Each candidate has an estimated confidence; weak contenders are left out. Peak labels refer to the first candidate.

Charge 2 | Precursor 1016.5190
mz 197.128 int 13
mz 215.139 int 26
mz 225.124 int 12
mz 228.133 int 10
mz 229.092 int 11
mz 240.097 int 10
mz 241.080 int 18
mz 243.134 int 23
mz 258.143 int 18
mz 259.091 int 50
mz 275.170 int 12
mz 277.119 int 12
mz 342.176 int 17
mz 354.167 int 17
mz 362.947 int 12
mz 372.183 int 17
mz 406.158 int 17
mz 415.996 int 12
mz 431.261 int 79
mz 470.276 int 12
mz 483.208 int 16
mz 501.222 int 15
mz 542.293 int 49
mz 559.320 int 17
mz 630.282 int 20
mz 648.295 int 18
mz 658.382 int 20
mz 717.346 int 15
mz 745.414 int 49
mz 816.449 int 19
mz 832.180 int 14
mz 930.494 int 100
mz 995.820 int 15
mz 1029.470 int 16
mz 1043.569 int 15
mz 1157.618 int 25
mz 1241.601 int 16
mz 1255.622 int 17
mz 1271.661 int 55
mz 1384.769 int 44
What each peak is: y(2) +QK (275.170), y(4) +GV (431.261), y(5) +Q (559.320), y(6) +V (658.382), y(7) +S (745.414), y(8) +A (816.449), y(9) +N (930.494), y(10) +I (1043.569), y(11) +N (1157.618), y(12) +N (1271.661), y(13) +L (1384.769), b(2) +EI (243.134), b(3) +E (372.183), b(4) +E (501.222), b(5) +F (648.295), y(2)-NH3 (258.143), y(5)-NH3 (542.293), b(2)-H2O (225.124), b(3)-H2O (354.167), b(4)-H2O (483.208), b(5)-H2O (630.282), a(2) (215.139), int(LN) (228.133), int(NN) (229.092), int(EE-H2O) (241.080), int(EE) (259.091), int(EF) (277.119), int(LNN) (342.176), int(EEF) (406.158)
Possible identities:
- EIEEFLNNINASVQGVQK, 0.99
Mods: none
Molecular formula: C88H142N24O31
Matched intensity: 84%
Bond coverage: 14 of 17
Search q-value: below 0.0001
Residues whose order the peaks leave open: E1-I2, G15-V16, Q17-K18

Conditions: Sample source (organism): Mytilus edulis. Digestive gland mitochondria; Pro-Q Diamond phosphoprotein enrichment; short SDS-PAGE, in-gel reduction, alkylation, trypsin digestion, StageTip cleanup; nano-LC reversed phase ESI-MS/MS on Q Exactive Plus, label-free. The sample: material: digestive gland mitochondria; extract: phosphoprotein enrichment; treatment: normoxic control. Protein digestion was performed with trypsin.